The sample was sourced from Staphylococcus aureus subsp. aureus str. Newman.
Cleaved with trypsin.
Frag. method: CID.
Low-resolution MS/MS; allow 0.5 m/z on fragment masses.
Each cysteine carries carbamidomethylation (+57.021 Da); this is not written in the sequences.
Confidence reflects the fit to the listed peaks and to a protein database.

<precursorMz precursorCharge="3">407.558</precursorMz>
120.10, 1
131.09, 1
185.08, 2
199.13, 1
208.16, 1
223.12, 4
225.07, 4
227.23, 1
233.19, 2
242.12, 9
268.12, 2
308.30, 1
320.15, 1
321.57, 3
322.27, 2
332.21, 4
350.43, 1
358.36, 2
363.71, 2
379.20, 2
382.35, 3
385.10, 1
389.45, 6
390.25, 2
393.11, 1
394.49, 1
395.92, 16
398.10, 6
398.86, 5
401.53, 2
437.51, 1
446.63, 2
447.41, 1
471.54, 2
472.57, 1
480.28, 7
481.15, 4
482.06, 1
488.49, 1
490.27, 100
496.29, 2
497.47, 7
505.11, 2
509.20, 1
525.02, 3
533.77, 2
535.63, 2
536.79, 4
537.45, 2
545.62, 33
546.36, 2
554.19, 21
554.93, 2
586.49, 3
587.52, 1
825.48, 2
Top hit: LQSELDR[Label:13C(6)15N(4)]VDK[Label:13C(6)15N(2)] - high
Chemical formula: C38[13C]12H87N9[15N]6O19 | Calculated monoisotopic mass: 1219.6527 Da | Neutral mass: 1219.652 Da
Marked peaks: b2-NH3 at 225.07 | b2 at 242.12 | y6 2+ at 382.35 | y8 2+ at 490.27 | b9 2+ at 533.77 | y9-H2O 2+ at 545.62 | y9 2+ at 554.19